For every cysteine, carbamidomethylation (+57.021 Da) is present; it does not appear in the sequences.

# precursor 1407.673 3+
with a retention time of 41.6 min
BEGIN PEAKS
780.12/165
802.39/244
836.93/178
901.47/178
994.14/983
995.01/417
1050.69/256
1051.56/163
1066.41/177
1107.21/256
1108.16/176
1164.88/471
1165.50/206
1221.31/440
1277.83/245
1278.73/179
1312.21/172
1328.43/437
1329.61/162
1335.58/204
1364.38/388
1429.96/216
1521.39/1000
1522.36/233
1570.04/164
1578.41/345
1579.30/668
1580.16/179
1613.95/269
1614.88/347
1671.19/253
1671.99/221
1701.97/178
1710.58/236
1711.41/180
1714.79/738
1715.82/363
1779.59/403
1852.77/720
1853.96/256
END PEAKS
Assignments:
802.39 y7
994.14 y17 2+
1050.69 y18 2+
1066.41 b10
1107.21 y19 2+
1164.88 y20 2+
1221.31 y21 2+
1277.83 y22 2+
1312.21 y35 3+
1328.43 y23 2+
1578.41 y28 2+
1613.95 y29 2+
1671.19 y30 2+
1710.58 b31 2+
1714.79 y31 2+
1852.77 y33 2+
Peptide: SLSTEFESNADGQEATLLDLIGEEDERIENIGNVEDLR
Estimated confidence: 0.90
Organism: Eubacterium limosum | Observed mass: 4219.997 Da | Order not fixed by the main ion series: S1-S3, T4-E5, F6-E7, D11-A15, G22-I31, G32-R38

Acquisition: Source organism: Eubacterium limosum. Conditions of this sample: strain: ATCC 8486; genome: CP019962.1; material: cells; treatment: gamma-butyrobetaine as growth substrate; dose: 50 mM; medium: defined anaerobic low salt medium. Digestion was done with trypsin. Instrument for these spectra: Orbitrap Fusion. Fragment tolerance: 0.5 m/z.